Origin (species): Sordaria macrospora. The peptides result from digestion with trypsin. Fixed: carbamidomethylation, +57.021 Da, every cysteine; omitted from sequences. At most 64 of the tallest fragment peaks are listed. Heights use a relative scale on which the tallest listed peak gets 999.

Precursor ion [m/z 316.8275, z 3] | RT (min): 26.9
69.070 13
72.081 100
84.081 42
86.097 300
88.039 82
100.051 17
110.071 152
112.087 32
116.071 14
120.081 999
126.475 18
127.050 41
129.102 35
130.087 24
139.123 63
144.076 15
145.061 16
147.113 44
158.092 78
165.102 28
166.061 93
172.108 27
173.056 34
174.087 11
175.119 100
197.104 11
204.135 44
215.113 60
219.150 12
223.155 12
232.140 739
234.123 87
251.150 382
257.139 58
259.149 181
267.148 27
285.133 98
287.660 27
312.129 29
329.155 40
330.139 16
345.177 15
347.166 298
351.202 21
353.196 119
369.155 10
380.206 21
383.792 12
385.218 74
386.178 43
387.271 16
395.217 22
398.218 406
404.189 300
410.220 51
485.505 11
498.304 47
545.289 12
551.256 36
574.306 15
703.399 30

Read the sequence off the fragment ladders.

Since the precursor at m/z 316.8275 has charge 3+, its neutral mass is 947.461 Da.

y-ion ladder, read starting at the C-terminus, from H2O plus a proton (19.018):
y1 175.119: +156.101 = R
y2 232.140: +57.021 = G
y3 347.166: +115.026 = D
y4 404.189: +57.023 = G
y5 551.256: +147.067 = F
Subtract the last y ion from the whole peptide (MH+): 397.21 = unidentified residues

The b series is read from the N-terminus and starts from a proton (1.007):
b2 251.150: +250.143 = a gap, perhaps H + L/I
b3 398.218: +147.068 = F
b4 545.289: +147.071 = F

From these steps alone: <250.143>FFGDGR.

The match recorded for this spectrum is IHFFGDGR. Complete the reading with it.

- IH: calculated 250.143, observed 250.143
The peptide's calculated mass is 947.461 Da.

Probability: 0.99
Peak identities:
86.097  imm L/I
88.039  imm D
110.071  imm H
112.087  imm R-NH3
120.081  imm F
145.061  int GD-CO
158.092  y1-NH3
173.056  int GD
174.087  y3^2
175.119  y1
215.113  y2-NH3
223.155  a2
232.140  y2
251.150  b2
257.139  int HF-CO
285.133  int HF
329.155  y3-H2O
330.139  y3-NH3
347.166  y3
380.206  b3-H2O
386.178  y4-H2O
398.218  b3
404.189  y4
545.289  b4
551.256  y5